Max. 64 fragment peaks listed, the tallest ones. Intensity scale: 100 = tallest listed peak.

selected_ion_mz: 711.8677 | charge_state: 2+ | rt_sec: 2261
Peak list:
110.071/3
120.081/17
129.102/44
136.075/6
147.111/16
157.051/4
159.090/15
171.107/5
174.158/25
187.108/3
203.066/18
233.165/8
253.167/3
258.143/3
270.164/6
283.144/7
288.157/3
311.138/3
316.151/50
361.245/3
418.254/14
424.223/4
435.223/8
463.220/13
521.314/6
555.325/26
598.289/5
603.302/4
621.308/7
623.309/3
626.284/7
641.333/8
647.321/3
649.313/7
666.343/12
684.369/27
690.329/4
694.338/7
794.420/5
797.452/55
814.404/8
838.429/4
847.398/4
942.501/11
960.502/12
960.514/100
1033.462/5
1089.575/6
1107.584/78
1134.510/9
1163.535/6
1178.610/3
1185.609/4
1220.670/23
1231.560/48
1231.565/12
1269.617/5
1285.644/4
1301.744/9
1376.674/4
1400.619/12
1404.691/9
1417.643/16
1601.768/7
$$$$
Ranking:
- SDLFYLEHGTLK	secure, 99%
Share of listed intensity explained: 62%
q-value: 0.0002
Fragment assignments:
960.514,y8
1107.584,y9
797.452,y7
316.151,b3
129.102,y1-H2O
684.369,y6
555.325,y5
1220.670,y10
203.066,b2
120.081,imm F
147.111,y1
463.220,b4
942.501,y8-H2O
435.223,a4
626.284,b5
283.144,int FY-CO
136.075,imm Y
1089.575,y9-H2O
1163.535,b10
598.289,a5
424.223,int LFY
311.138,int FY
288.157,a3
110.071,imm H
361.245,y3

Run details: Digestion of the proteins employed trypsin.